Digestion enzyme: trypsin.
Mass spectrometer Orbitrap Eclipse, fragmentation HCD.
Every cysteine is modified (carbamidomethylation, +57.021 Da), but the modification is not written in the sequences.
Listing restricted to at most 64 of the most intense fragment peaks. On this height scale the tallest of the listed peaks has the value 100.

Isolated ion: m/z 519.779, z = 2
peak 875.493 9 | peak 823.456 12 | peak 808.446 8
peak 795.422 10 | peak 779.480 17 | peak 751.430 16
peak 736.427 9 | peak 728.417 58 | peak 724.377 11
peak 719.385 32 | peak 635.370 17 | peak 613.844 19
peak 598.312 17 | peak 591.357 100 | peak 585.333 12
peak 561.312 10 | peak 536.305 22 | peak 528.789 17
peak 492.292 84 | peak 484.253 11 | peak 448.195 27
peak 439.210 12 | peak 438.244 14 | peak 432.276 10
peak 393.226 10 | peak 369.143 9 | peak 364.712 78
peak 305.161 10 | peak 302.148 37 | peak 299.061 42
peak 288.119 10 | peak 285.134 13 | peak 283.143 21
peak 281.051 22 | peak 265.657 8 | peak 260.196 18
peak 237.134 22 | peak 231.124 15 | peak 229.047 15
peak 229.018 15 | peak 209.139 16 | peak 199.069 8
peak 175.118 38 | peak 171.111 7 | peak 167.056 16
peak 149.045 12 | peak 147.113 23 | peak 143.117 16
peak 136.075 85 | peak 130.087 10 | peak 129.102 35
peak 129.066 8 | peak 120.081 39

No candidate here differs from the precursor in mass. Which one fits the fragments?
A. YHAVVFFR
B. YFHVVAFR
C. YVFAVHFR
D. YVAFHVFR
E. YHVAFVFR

YFHVVAFR, choice B. Number of matched b and y ions: 3 for A, 9 for B, 3 for C, 3 for D and 3 for E.

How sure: 99%
Fragment annotation:
  175.118 y1
  393.226 y3
  492.292 y4
  591.357 y5
  728.417 y6
  364.712 y6++
  875.493 y7
  438.244 y7++
  448.195 b3
  305.161 y2-NH3
  283.143 a2
  143.117 internal-VA-CO
  171.111 internal-VA
  209.139 internal-HV-CO
  237.134 internal-HV
  285.134 internal-FH
  120.081 imm. F
  136.075 imm. Y